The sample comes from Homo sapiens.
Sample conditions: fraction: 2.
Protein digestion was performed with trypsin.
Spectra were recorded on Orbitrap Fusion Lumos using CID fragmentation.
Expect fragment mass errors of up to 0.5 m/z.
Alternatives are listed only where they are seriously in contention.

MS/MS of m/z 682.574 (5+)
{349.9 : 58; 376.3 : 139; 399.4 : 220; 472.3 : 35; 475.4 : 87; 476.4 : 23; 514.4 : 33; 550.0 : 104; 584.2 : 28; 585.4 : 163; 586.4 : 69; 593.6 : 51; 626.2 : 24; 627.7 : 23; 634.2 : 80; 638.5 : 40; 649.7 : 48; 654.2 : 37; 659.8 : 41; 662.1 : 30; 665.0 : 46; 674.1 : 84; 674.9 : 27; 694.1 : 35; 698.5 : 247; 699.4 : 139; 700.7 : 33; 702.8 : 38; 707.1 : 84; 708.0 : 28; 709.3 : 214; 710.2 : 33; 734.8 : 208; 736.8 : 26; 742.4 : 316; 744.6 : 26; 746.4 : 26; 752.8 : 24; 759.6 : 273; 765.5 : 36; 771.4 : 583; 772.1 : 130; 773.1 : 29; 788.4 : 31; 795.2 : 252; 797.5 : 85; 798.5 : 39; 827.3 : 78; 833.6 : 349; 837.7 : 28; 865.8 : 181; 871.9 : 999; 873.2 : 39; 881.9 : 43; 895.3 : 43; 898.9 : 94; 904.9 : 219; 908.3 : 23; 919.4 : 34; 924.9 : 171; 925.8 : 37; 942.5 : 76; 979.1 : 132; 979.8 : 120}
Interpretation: [TMT6plex]-EIILVDDASVDEYLHDK[TMT6plex]LDEYVK[TMT6plex] (99%)
Modifications: a TMT 6/10/11-plex tag on the N-terminus, a TMT 6/10/11-plex tag on K17 and a TMT 6/10/11-plex tag on K23; Chemical formula: C146[13C]12H249N30[15N]3O49; Calculated mass: 3407.8321 Da; Explained intensity: 54%; Bonds covered: 10 of 22; Taxon: Homo sapiens; Measured neutral mass: 3407.834 Da; Residues whose order the peaks leave open: E1-I2, D6-A8, D11-E20
Matched peaks:
  376.3 y1
  399.4 b5 2+
  472.3 b2
  475.4 y2
  476.4 y2 isotope
  550.0 b8 2+
  585.4 b3
  586.4 b3 isotope
  638.5 y3
  698.5 b4
  699.4 b4 isotope
  709.3 y13 3+
  742.4 y14 3+
  771.4 y15 3+
  797.5 b5
  798.5 b5 isotope
  871.9 y18 3+
  904.9 y19 3+
  979.1 b21 3+